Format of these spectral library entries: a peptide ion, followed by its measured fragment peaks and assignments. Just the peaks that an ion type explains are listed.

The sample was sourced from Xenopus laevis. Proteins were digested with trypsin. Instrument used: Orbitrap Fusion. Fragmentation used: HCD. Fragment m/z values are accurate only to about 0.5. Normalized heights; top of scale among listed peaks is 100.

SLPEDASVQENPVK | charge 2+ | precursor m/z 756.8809
657.3	100.0 = y12++
173.1	73.2 = a2+
1086.5	70.9 = y10+
900.5	51.6 = y8+
1215.6	45.7 = y11+
1087.4	44.8 = y10+ isotope
129.2	43.8 = y1-H2O+
1216.7	31.9 = y11+ isotope
971.5	29.6 = y9+
1312.7	27.0 = y12+
457.4	25.9 = y4+
586.4	25.6 = y5+
901.4	24.0 = y8+ isotope
147.1	19.7 = y1+
813.5	19.3 = y7+
ID confidence: 99%

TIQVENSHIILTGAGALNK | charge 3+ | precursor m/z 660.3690
187.1	100.0 = a2+
129.1	24.6 = y1-H2O+
883.2	24.1 = y17++
630.3	18.9 = y7+
819.0	17.7 = y16++
261.1	17.6 = y2+
844.3	16.5 = y9+
957.5	15.5 = y10+
731.3	13.0 = y8+
147.1	13.0 = y1+
215.0	12.5 = b2+
343.1	10.9 = b3+
845.3	9.6 = y9+ isotope
502.2	8.7 = y5+
374.2	8.2 = y3+
ID confidence: 99%

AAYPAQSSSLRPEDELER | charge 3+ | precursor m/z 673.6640
857.5	100.0 = y15++
136.0	45.6 = imm Y
808.9	38.8 = y14++
572.0	28.6 = y15+++
773.4	25.3 = y13++ or y6-NH3+
709.4	24.0 = y12++
939.0	12.1 = y16++
546.2	7.6 = y4+
175.1	6.1 = y1+
626.4	5.9 = y16+++
848.5	5.6 = y15-H2O++
665.9	5.3 = y11++
143.0	4.0 = b2+
528.3	3.3 = y4-H2O+
417.3	3.3 = y3+
ID confidence: 99%